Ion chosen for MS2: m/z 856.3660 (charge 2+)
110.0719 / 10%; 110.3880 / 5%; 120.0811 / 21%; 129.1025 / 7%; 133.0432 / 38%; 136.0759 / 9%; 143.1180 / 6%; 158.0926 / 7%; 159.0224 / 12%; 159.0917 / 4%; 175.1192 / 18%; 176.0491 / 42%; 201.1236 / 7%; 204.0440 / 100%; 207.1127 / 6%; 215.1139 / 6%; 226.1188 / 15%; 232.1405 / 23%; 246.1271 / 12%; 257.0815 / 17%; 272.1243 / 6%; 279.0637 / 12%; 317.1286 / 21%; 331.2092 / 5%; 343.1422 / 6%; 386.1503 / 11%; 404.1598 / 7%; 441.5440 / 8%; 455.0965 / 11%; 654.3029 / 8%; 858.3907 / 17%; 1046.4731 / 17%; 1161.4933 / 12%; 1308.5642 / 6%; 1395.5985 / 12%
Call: (+43.01)-C(+57.02)ISFDSTGFC(+57.02)YVGR
Est. probability: 90%
Mods: carbamylation on the N-terminus, carbamidomethylation on C1 and carbamidomethylation on C10
Monoisotopic mass: 1710.7130 Da
Share of listed intensity explained: 74%
Bonds covered: 10 of 13
Residues the ladder does not order: S6-T7, G8-F9, C10-Y11
Interpreted peaks: 120.0811 imm(F) | 133.0432 imm(C(cam)) | 136.0759 imm(Y) | 158.0926 y1-NH3 | 175.1192 y1 | 176.0491 a1 | 201.1236 internal IS | 204.0440 b1 | 215.1139 y2-NH3 | 232.1405 y2 | 317.1286 b2 | 331.2092 y3 | 386.1503 b3-H2O | 404.1598 b3 | 654.3029 y5 | 858.3907 y7 | 1046.4731 y9 | 1161.4933 y10 | 1308.5642 y11 | 1395.5985 y12

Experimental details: The sample was taken from Rattus norvegicus. Sample conditions: method: nanoLC-MS/MS, data-dependent acquisition, label-free. Peptides were generated by digestion with trypsin.